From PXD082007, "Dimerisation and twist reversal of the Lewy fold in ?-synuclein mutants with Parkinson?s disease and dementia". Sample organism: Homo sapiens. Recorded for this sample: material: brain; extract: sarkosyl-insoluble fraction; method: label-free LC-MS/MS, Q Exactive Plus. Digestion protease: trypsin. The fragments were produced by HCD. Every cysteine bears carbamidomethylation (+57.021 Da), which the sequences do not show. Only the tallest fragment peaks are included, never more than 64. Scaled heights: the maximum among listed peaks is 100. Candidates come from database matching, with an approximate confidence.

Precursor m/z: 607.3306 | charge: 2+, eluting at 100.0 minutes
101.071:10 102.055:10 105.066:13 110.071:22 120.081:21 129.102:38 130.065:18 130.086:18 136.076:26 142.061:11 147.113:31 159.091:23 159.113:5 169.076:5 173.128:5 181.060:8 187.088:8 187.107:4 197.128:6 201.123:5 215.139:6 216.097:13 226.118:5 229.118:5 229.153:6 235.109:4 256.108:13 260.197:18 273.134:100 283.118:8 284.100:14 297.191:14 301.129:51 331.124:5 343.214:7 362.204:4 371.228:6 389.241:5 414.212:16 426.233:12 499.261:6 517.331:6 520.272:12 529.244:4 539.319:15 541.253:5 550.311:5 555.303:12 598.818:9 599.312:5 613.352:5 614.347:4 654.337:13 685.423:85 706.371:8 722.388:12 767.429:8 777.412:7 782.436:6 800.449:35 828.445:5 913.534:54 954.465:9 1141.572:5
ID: NWLDPAKEIK, 99%
PTMs: none
Theoretical neutral mass: 1212.6503 Da
Precursor error: -3.0 ppm
Matched intensity: 65%
Residues whose order the peaks leave open: P5-A6
Interpreted peaks: E immonium at 102.055, y1-H2O at 129.102, y1-NH3 at 130.086, y1 at 147.113, W immonium at 159.091, internal-LD-CO at 201.123, internal-LD at 229.118, y2 at 260.197, a2 at 273.134, b2-H2O at 283.118, b2-NH3 at 284.100, internal-PAK at 297.191, b2 at 301.129, y6^2 at 343.214, y3-H2O at 371.228, y3 at 389.241, b3 at 414.212, internal-PAKE at 426.233, y4 at 517.331, b4 at 529.244, internal-PAKEI at 539.319, y9^2 at 550.311, precursor-NH3^2 at 598.818, y6 at 685.423, y7-H2O at 782.436, y7 at 800.449, y8 at 913.534, b8 at 954.465